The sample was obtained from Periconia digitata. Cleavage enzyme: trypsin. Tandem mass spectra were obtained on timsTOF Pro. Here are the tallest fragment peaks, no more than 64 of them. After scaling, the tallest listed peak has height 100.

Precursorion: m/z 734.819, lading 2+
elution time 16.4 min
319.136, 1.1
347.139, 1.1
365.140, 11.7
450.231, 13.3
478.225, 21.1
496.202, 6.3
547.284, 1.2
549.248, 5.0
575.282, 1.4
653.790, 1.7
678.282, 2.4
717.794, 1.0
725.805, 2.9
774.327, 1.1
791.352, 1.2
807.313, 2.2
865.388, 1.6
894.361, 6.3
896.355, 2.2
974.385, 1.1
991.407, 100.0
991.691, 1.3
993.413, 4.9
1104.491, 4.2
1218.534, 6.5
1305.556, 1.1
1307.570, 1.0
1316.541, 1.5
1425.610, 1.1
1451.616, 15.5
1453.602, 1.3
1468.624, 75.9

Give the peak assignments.
  549.248 y4
  678.282 y5
  807.313 y6
  894.361 y7
  991.407 y8
  496.202 y8^2+
  1104.491 y9
  1218.534 y10
  1305.556 y11
  365.140 b3
  478.225 b4
  575.282 b5
  791.352 b7
  974.385 y8-NH3
  347.139 b3-H2O
  774.327 b7-NH3
  450.231 a4
  547.284 a5
  725.805 p-H2O^2+
  1468.624 p

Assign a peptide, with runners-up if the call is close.
YSNLPSEEDQMR, probability 99%

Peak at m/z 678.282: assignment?
The m/z 678.282 peak is y5, meaning the last 5 residues (EDQMR), charge 1+.